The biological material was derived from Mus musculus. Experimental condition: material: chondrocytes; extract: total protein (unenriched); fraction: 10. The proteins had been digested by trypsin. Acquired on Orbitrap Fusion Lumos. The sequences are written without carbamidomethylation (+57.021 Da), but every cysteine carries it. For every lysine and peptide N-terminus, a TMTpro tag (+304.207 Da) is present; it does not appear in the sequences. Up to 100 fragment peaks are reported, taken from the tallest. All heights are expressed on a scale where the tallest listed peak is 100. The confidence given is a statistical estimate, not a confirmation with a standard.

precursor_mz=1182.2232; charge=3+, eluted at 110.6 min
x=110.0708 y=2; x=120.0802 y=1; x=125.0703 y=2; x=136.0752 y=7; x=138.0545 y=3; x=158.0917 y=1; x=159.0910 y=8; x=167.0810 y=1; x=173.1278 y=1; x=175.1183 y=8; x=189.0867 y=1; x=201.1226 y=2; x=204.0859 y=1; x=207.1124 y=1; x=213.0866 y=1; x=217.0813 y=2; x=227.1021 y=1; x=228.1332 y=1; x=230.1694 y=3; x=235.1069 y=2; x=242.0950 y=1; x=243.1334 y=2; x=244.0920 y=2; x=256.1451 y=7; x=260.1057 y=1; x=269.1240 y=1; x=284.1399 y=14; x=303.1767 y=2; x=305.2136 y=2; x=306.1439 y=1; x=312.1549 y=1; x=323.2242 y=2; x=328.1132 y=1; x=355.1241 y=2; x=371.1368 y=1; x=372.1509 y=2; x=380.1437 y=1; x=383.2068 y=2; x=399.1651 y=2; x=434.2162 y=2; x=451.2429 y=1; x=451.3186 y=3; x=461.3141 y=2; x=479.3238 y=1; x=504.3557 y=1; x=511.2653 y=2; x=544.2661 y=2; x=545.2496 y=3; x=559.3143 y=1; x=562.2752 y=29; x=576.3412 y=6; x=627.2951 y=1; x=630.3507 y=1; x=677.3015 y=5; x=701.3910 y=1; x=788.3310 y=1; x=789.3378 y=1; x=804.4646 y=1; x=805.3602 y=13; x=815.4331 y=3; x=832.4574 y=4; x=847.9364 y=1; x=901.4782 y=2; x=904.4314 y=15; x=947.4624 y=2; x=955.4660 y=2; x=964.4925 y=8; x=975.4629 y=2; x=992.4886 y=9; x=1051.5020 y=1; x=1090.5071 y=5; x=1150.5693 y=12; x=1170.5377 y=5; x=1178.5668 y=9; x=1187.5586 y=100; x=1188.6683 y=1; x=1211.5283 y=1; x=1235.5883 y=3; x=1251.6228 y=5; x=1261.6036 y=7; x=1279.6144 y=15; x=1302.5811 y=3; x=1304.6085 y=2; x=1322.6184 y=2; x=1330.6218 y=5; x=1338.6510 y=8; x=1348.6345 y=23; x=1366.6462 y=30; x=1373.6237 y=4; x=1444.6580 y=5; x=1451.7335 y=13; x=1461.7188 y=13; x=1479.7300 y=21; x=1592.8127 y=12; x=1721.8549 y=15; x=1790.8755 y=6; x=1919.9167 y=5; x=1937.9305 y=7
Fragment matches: 1187.5586 = y9, 1366.6462 = b9, 562.2752 = y4, 1348.6345 = b9-18, 1479.7300 = b10, 1279.6144 = b8, 904.4314 = y7, 1721.8549 = b12, 284.1399 = PW internal, 805.3602 = y6, 1451.7335 = a10, 1461.7188 = b10-18, 1150.5693 = a7, 1592.8127 = b11, 1178.5668 = b7, 992.4886 = b6, 1338.6510 = a9, 175.1183 = y1, 159.0910 = W immonium, 964.4925 = a6, 1937.9305 = b14, 136.0752 = Y immonium, 256.1451 = PW-28 internal, 1261.6036 = b8-18, 1790.8755 = b13-18, 576.3412 = b2, 1090.5071 = y8, 1444.6580 = y12, 1251.6228 = a8, 1919.9167 = b14-18, 677.3015 = y5, 1170.5377 = y9-17, 1373.6237 = y11, 832.4574 = b5, 1302.5811 = y10, 545.2496 = y4-17, 815.4331 = b5-17, 305.2136 = cleaved tag, 383.2068 = PWV internal, 975.4629 = b6-17, 244.0920 = QD internal, 303.1767 = y2, 217.0813 = ES internal, 544.2661 = y4-18, 399.1651 = DPW internal, 461.3141 = b1, 201.1226 = SL internal, 235.1069 = YA internal, 243.1334 = LE internal, 511.2653 = PWVQ internal, 434.2162 = y3, 372.1509 = QDQ internal, 701.3910 = b4-17, 173.1278 = SL-28 internal, 207.1124 = YA-28 internal, 260.1057 = QM internal, 559.3143 = b2-17, 380.1437 = SEY internal, 213.0866 = DP internal, 306.1439 = YAA internal, 804.4646 = a5, 630.3507 = b3-17, 788.3310 = y6-17, 158.0917 = y1-17, 189.0867 = TS internal, 228.1332 = VQ internal
Call: RDAANCWTSLLESEYAADPWVQDQMQR
Match probability: 0.99
PTMs: only the fixed ones; Monoisotopic mass: 3543.6472 Da; Precursor mass error: +0.2 ppm; Share of listed intensity explained: 90%; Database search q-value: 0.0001